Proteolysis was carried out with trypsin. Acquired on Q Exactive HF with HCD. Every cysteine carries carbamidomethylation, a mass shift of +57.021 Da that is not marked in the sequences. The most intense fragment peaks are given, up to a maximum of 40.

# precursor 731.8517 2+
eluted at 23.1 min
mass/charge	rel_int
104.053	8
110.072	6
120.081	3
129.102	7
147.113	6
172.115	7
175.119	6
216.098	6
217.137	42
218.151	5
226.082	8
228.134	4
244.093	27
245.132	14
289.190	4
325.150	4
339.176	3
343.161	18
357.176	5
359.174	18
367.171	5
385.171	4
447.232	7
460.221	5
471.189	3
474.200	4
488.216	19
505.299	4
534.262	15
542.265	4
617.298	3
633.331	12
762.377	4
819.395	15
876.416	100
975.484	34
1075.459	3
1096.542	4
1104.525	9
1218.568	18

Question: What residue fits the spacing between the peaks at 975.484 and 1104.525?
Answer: Subtraction gives 129.041, which matches the residue mass of glutamate (E) (129.043).

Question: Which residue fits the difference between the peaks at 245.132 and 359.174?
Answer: A difference of 114.042 is observed; it matches asparagine (N), residue mass 114.043.

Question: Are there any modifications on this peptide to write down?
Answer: No, none.

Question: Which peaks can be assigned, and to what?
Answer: y9 (876.416); a2 (217.137); y10 (975.484); int NE (244.093); b4 (488.216); y12 (1218.568); b3 (359.174); int NEV (343.161); y8 (819.395); y5 (534.262); b2 (245.132); y6 (633.331); y11 (1104.525); immonium M (104.053); int NE-H2O (226.082); y4 (447.232); y1 (175.119); int TN (216.098); a4 (460.221); int INE (357.176); int IN (228.134); y7 (762.377); int NEV-H2O (325.150); b4-NH3 (471.189)

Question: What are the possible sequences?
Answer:
  MINEVGGEVSGTNR, 99%

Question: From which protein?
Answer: Serine/threonine-protein phosphatase (QR46_2386, A0A132NU74), residues 62 to 75.